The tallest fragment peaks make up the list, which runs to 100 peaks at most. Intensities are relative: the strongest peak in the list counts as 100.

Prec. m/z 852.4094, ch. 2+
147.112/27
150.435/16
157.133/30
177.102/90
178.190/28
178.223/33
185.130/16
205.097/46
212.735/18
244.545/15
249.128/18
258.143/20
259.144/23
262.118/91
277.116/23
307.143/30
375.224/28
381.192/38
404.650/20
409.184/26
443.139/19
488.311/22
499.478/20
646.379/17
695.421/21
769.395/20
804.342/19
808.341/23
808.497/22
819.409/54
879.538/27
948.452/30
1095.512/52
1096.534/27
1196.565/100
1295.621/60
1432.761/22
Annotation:
y1 +K	147.11
y3 +VE	375.22
y4 +I	488.31
y7 +SED	819.41
y8 +E	948.45
y9 +F	1095.51
y10 +T	1196.57
y11 +V	1295.62
b2 +GF	205.10
b3 +G	262.12
b4 +F	409.18
y2-H2O	258.14
a2	177.10
a4	381.19
int FE	277.12
Candidate: GFGFVTFESEDIVEK (confident, 99%)
Modified residues: none
Elemental formula: C79H114N16O26
Precursor mass error: -2.8 ppm
Intensity explained: 59%
Bonds covered: 10 of 14
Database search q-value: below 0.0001
Protein match: RNA-binding protein Musashi homolog 1 (MSI1, O43347)
Protein positions: 151-165
Neutral mass: 1702.804 Da
Stretches of unproven order: G1-F2, S9-D11, V13-E14

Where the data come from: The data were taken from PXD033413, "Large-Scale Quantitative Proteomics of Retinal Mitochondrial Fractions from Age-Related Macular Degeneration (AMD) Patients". Source species: Homo sapiens. Digested with trypsin. Instrument of acquisition: Orbitrap Fusion Lumos.